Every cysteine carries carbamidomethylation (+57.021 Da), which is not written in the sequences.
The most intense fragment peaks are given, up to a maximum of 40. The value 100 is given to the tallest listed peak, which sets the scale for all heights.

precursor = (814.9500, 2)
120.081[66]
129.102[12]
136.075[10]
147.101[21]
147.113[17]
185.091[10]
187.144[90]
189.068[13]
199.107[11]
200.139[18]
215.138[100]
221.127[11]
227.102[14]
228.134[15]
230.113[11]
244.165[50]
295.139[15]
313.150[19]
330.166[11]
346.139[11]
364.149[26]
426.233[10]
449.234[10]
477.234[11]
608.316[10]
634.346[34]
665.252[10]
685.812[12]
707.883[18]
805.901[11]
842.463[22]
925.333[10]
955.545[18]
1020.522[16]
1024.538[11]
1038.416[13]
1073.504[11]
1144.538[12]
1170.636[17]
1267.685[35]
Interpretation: TLFPSQIEELNLPK, confident, 99%
Modified residues: none
Elemental formula: C75H121N17O23
Calculated monoisotopic mass: 1627.8821 Da
Share of listed intensity explained: 67%
Bond coverage: 7 of 13
Protein match: Serine protease inhibitor A3K (Serpina3k, P07759)
Position in protein: 301-314
Protein's organism: Mus musculus
Measured neutral mass: 1627.885 Da
Order not fixed by the main ion series: T1-L2, S5-Q6, E8-L12
Ions assigned:
- 120.081: immonium F
- 129.102: y1-H2O
- 147.113: y1
- 185.091: int PS
- 187.144: a2
- 200.139: int LN-CO
- 215.138: b2
- 228.134: int LN
- 244.165: y2
- 295.139: int PSQ-H2O
- 313.150: int PSQ
- 426.233: int PSQI
- 634.346: y11++
- 707.883: y12++
- 842.463: y7
- 955.545: y8
- 1170.636: y10
- 1267.685: y11
Probable second peptide in the scan: FTDLLLEMDENCK, charge 2, m/z 814.37; its peaks: b3 364.149, b4 477.234, y5 665.252, y7 925.333, y8 1038.416

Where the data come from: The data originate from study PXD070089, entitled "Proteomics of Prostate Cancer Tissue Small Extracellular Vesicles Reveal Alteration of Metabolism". Derived from Mus musculus. The sample: material: prostate tissue small extracellular vesicles; extract: ultracentrifugation with iodixanol density cushion. The protein sample was treated with trypsin for digestion. How were the spectra acquired? On Q Exactive HF, using HCD.